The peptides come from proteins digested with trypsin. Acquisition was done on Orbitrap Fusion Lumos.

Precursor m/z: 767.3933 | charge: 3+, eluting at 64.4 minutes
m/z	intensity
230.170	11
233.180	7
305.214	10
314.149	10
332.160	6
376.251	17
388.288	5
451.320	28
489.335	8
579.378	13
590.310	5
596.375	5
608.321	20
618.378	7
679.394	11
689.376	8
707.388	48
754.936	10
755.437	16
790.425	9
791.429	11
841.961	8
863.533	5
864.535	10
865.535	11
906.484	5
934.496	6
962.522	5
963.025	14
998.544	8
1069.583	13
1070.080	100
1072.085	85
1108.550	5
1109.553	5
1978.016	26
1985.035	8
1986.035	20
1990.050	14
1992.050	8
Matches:
  (+304.21)-ESSVPFSYYDNQQK(+304.21), probable, 90%
PTMs: a TMTpro tag on the N-terminus and a TMTpro tag on K14; Monoisotopic mass: 2299.1618 Da; Error: -1.6 ppm; Explained intensity: 23%; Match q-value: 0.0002; Residues whose order the peaks leave open: E1-S3, P5-Q12
Assigned peaks:
230.170	11	?
233.180	7	?
305.214	10	intact tag
314.149	10	?
332.160	6	?
376.251	17	?
388.288	5	?
451.320	28	y1
489.335	8	?
579.378	13	y2
590.310	5	b3-H2O
596.375	5	?
608.321	20	b3
618.378	7	?
679.394	11	a4
689.376	8	b4-H2O
707.388	48	b4
754.936	10	?
755.437	16	?
790.425	9	?
791.429	11	?
841.961	8	?
863.533	5	?
864.535	10	?
865.535	11	?
906.484	5	?
934.496	6	?
962.522	5	?
963.025	14	?
998.544	8	?
1069.583	13	?
1070.080	100	?
1072.085	85	?
1108.550	5	?
1109.553	5	?
1978.016	26	?
1985.035	8	?
1986.035	20	?
1990.050	14	?
1992.050	8	?